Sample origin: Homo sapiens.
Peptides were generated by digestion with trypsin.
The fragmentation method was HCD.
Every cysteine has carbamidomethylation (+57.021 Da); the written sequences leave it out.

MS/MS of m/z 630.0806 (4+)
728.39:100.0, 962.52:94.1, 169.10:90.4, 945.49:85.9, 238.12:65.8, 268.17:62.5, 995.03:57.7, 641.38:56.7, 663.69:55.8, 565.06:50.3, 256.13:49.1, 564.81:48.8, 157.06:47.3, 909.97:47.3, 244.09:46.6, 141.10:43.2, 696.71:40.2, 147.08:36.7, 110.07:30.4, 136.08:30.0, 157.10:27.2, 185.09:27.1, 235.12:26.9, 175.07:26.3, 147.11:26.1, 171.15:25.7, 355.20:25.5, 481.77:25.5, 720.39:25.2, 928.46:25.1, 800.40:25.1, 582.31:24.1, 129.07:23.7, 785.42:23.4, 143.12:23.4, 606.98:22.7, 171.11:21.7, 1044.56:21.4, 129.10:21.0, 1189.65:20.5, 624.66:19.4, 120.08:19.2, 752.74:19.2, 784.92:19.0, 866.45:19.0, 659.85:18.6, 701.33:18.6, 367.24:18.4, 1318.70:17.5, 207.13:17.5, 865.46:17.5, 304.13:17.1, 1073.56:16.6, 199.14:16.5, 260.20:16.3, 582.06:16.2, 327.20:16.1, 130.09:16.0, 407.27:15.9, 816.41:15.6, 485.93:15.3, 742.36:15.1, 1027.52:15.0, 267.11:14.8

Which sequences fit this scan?
#1 SSSPAVVASYLHEVQPHSPHFLK, probability 99%

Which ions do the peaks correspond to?
110.07 (imm. H), 120.08 (imm. F), 129.10 (y1-H2O), 130.09 (y1-NH3), 136.08 (imm. Y), 141.10 (PA-CO internal), 143.12 (AV-CO internal), 147.08 (a2), 147.11 (y1), 157.06 (b2-H2O), 157.10 (SP-CO internal), 169.10 (PA internal), 171.11 (AV internal), 171.15 (VV-CO internal), 175.07 (b2), 185.09 (SP internal), 199.14 (VV internal), 207.13 (PH-CO internal), 235.12 (PH internal), 238.12 (SPA-H2O internal), 244.09 (b3-H2O), 256.13 (SPA internal), 260.20 (y2), 267.11 (HE internal), 268.17 (PAV internal), 355.20 (SPAV internal), 367.24 (PAVV internal), 407.27 (y3), 481.77 (y8^2), 485.93 (y12^3), 564.81 (y20^4), 565.06 (y20^4+i), 606.98 (y15^3), 641.38 (y5), 659.85 (y11^2), 663.69 (y17^3), 696.71 (y18^3), 720.39 (y19^3), 728.39 (y12^2), 752.74 (y20^3), 784.92 (y13^2), 785.42 (y13^2+i), 866.45 (y14^2), 909.97 (y15^2), 945.49 (y16^2), 962.52 (y8), 995.03 (y17^2), 1044.56 (y18^2), 1073.56 (y9-NH3), 1189.65 (y10), 1318.70 (y11)